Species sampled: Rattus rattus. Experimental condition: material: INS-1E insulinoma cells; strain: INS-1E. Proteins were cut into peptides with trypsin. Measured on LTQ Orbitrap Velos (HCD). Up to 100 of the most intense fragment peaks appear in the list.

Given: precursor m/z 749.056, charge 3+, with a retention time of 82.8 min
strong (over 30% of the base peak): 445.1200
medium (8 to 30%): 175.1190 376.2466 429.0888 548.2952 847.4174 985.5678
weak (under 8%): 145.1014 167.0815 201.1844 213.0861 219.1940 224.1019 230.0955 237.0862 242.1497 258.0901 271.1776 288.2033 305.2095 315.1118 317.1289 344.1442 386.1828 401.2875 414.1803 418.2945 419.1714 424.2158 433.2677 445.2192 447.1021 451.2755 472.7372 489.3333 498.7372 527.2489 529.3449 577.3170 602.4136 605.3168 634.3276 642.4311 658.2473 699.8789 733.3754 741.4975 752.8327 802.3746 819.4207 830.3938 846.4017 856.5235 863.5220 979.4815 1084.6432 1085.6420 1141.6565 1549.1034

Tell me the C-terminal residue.
That is arginine (R).

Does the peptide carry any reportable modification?
Yes - an iTRAQ 8-plex tag on the N-terminus, deamidation on N3 and carbamidomethylation on C8.

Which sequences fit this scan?
[+304.2054]-AGN[+0.9840]GQNPC[+57.0215]GVEDVLQLLR
P(correct): 99%

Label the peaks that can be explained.
175.1190 [y_1]; 271.1776 [y_2-17]; 288.2033 [y_2]; 305.2095 [intact tag]; 315.1118 [internal-PC[+57.0215]G]; 317.1289 [internal-C[+57.0215]GV]; 344.1442 [internal-VED]; 376.2466 [b_1]; 401.2875 [y_3]; 414.1803 [internal-PC[+57.0215]GV]; 433.2677 [b_2]; 529.3449 [y_4]; 548.2952 [b_3]; 577.3170 [a_4]; 605.3168 [b_4]; 642.4311 [y_5]; 658.2473 [internal-PC[+57.0215]GVED]; 699.8789 [y_12(2+)]; 733.3754 [b_5]; 741.4975 [y_6]; 819.4207 [a_6]; 830.3938 [b_6-17]; 847.4174 [b_6]; 856.5235 [y_7]; 985.5678 [y_8]; 1084.6432 [y_9]; 1085.6420 [y_9 isotope]; 1141.6565 [y_10]

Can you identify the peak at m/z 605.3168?
m/z 605.3168 is due to b_4, that is, the first 4 residues (AGNG), charge 1+.

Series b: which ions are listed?
b1, b2, b3, b4, b5 and b6.